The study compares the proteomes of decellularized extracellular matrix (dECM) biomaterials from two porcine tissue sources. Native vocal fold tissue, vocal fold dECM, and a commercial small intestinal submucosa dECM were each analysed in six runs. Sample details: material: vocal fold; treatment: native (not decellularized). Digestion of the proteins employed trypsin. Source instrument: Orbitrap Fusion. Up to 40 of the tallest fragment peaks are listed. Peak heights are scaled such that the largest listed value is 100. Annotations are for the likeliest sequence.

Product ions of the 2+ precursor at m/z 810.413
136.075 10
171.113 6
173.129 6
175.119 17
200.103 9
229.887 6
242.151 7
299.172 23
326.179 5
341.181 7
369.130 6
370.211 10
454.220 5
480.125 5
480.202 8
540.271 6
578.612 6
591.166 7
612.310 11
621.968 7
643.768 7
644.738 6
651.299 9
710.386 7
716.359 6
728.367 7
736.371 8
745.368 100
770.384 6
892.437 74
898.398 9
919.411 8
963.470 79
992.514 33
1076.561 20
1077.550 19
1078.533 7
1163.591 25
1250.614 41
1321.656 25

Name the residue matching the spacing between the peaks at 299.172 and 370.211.
Gap 71.039: alanine (A), residue mass 71.037.

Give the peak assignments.
b2+: 171.113
y1+: 175.119
int(AQ): 200.103
int(QL): 242.151
b3+: 299.172
b4+: 370.211
b8-H2O+: 710.386
y13-H2O++: 716.359
y6+: 745.368
y7+: 892.437
y8+: 963.470
y9+: 1076.561
y10+: 1163.591
y11+: 1250.614
y12+: 1321.656

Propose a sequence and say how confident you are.
1. VAQASSLAFPC[Carboxymethyl]AQLR: 99%